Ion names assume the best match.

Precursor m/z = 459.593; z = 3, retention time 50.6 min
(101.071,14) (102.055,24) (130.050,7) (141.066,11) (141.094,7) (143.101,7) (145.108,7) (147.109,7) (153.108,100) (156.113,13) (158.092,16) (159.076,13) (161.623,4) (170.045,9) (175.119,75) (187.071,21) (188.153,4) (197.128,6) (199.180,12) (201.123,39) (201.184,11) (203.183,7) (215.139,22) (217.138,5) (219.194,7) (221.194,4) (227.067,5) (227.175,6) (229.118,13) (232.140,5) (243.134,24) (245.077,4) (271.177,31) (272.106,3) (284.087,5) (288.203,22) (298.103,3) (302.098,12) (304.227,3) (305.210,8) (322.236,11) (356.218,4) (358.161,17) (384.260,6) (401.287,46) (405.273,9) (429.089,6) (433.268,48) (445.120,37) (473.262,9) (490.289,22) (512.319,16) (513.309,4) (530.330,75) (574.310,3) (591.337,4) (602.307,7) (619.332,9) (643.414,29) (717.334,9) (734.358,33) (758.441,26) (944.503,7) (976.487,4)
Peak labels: y1+ +R at 175.119, y2+ +I at 288.203, y3+ +I at 401.287, y4+ +E at 530.330, y5+ +I at 643.414, y6+ +D at 758.441, y8+ +GE at 944.503, b1+ +[iTRAQ8plex]-Q at 433.268, b2+ +G at 490.289, b3+ +E at 619.332, b4+ +D at 734.358, b6+ +IE at 976.487, y1-NH3+ at 158.092, y2-NH3+ at 271.177, y3-NH3+ at 384.260, y4-H2O+ at 512.319, b2-NH3+ at 473.262, b3-NH3+ at 602.307, b4-NH3+ at 717.334, a1+ at 405.273, a3+ at 591.337, int(GE-CO) at 159.076, int(GE) at 187.071, int(II-CO) at 199.180, int(DI-CO) at 201.123, int(IE-CO) at 215.139, int(ED-H2O) at 227.067, int(II) at 227.175, int(DI) at 229.118, int(IE) at 243.134, int(ED) at 245.077, int(GED-H2O) at 284.087, int(GED) at 302.098, int(IEI) at 356.218, int(EDI) at 358.161, immonium Q at 101.071, immonium E at 102.055, intact tag at 305.210
Assignment: [iTRAQ8plex]-QGEDIEIIR (99%)
Monoisotopic mass: 1375.7614 Da; Intensity explained: 72%; Backbone bonds with an ion: 8 of 8; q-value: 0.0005; Precursor neutral mass: 1375.757 Da

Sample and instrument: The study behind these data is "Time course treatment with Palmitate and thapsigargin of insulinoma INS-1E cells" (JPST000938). Taxonomy: Rattus rattus. Sample details: material: INS-1E insulinoma cells; strain: INS-1E. The protein sample was treated with trypsin for digestion. Fragment spectra were generated by HCD and measured on LTQ Orbitrap Velos.